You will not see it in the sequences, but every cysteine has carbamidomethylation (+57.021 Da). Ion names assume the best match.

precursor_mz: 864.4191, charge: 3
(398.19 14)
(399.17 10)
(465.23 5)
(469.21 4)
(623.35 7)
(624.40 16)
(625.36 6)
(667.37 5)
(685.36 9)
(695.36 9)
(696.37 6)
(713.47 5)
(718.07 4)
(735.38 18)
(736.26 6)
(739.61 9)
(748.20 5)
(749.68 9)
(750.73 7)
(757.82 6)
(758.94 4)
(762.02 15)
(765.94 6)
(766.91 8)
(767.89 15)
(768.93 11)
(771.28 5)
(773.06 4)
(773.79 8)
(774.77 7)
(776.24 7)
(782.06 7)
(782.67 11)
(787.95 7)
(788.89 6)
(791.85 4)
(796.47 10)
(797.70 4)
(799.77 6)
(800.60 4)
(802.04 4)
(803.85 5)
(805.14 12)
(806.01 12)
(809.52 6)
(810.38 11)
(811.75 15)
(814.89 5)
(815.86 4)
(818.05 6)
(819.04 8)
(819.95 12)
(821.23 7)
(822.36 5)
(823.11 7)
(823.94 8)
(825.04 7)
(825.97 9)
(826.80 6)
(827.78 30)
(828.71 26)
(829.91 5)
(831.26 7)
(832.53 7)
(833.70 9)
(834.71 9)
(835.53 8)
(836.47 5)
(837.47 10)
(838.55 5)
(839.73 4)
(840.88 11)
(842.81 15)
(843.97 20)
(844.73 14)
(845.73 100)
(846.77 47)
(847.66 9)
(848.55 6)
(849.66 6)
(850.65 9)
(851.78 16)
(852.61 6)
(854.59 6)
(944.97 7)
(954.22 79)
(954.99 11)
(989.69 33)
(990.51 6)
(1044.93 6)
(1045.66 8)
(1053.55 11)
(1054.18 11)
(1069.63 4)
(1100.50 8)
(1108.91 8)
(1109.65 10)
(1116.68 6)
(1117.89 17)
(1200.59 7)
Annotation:
ion	m/z
y7	771.28
y12	1200.59
y14^2	713.47
y15^2	762.02
y19^2	954.22
y20^2	989.69
y21^2	1053.55
y22^2	1117.89
b7	685.36
b11	1069.63
y8-H2O	810.38
Peptide candidates:
- ASAQQQAPAESPPKPSTSGHGTDVSR (confidence 99%)
Mods: none | Molecular formula: C106H171N35O41 | Precursor error: -0.7 ppm | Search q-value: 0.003 | Neutral mass: 2590.235 Da

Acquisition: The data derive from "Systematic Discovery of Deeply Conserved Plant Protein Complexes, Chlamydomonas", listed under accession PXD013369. The sample under study is from Chlamydomonas reinhardtii. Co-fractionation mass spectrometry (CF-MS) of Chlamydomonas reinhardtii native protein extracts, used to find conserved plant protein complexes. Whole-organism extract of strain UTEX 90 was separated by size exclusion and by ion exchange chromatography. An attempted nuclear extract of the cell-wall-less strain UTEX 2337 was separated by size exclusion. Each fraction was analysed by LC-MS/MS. Proteins were subjected to digestion with trypsin. Fragmentation method: CID. Fragment tolerance: 0.5 m/z.